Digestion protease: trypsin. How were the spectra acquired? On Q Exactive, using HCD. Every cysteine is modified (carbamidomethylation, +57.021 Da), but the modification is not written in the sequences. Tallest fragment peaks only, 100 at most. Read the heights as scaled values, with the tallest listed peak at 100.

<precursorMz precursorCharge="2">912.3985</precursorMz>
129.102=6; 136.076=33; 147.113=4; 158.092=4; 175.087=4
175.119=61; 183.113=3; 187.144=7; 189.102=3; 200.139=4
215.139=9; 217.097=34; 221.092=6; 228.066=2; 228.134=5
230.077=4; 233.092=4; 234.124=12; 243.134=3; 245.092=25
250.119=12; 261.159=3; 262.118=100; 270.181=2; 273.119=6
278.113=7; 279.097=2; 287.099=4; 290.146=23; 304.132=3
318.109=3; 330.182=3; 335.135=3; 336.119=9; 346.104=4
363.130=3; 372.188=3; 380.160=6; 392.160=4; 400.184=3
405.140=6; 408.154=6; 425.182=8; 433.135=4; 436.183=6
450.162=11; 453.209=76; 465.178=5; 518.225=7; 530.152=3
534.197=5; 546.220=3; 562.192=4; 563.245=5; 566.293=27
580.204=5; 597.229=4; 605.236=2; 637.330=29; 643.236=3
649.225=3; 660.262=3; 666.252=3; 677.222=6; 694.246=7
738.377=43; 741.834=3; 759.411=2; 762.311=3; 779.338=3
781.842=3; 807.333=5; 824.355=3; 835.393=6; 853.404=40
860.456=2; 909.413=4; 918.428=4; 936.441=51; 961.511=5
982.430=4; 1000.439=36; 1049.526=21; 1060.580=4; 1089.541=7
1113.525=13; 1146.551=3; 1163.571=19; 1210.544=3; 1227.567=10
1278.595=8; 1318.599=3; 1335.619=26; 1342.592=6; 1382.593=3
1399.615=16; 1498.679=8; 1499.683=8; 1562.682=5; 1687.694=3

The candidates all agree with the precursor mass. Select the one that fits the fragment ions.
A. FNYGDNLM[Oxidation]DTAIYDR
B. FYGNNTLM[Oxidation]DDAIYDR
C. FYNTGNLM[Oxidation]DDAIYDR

Answer: A
Number of matched b and y ions: 18 for A, 6 for B and 7 for C.

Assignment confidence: almost certain
Peak annotations: b2 262.118, y3 453.209, y1 175.119, y8-CH4SO 936.441, y6 738.377, y7 853.404, y8 1000.439, Imm-Y 136.076, y5 637.330, y4 566.293, y12-CH4SO 1335.619, b2-NH3 245.092, y2 290.146, y9-CH4SO 1049.526, y10-CH4SO 1163.571, y12 1399.615, y9 1113.525, a2 234.124, int. NY-CO 250.119, int. NYGD 450.162, y10 1227.567, int. YGD 336.119, b3 425.182, y13-CH4SO isotope 1499.683, y11-CH4SO 1278.595, y13-CH4SO 1498.679, int. NY 278.113, b6-NH3 694.246, y7-H2O 835.393, y3-NH3 436.183, b3-NH3 408.154, y11 1342.592, y2-NH3 273.119, int. YG 221.092, b7-NH3 807.333, y13 1562.682, int. NL 228.134, b5-NH3 580.204, b4-NH3 465.178, y1-NH3 158.092, int. NL-CO 200.139, b5 597.229, y8-H2O 982.430, int. GDN 287.099, int. DN 230.077, int. NYG 335.135, y12-NH3 1382.593, y13^2+ 781.842, b7 824.355, y10-NH3 1210.544, int. GDNL 400.184, int. YD 279.097